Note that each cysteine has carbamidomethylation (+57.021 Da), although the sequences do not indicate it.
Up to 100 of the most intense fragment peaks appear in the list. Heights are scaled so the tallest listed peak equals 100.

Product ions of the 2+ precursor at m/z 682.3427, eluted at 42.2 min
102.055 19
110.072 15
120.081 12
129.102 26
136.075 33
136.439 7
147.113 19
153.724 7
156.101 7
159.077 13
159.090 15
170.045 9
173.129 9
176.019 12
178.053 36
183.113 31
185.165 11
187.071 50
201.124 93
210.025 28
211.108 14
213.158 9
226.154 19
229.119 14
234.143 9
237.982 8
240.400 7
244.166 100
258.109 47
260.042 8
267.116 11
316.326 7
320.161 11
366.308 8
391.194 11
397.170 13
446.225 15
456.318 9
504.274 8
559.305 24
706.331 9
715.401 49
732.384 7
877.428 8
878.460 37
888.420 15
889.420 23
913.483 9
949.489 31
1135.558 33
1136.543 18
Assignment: EVGEAYGVLSDPK (0.99)
Mass error: +3.0 ppm; Matched intensity: 66%; Backbone bonds with an ion: 8 of 12; Observed mass: 1362.671 Da; Residues the ladder does not order: E1-V2, G3-E4, G7-V8, S10-D11
Fragment ions:
147.113 → y1 +K
244.166 → y2 +P
446.225 → y4 +SD
559.305 → y5 +L
715.401 → y7 +GV
878.460 → y8 +Y
949.489 → y9 +A
1135.558 → y11 +GE
229.119 → b2 +EV
129.102 → y1-18
226.154 → y2-18
211.108 → b2-18
397.170 → b4-18
102.055 → a1
201.124 → a2
159.077 → internal-GE-28
185.165 → internal-VL-28
187.071 → internal-GE
213.158 → internal-VL
258.109 → internal-GEA
320.161 → internal-YGV
391.194 → internal-AYGV
136.075 → immonium Y

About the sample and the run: Digestion protease: trypsin. MS/MS on Q Exactive, fragmentation by HCD.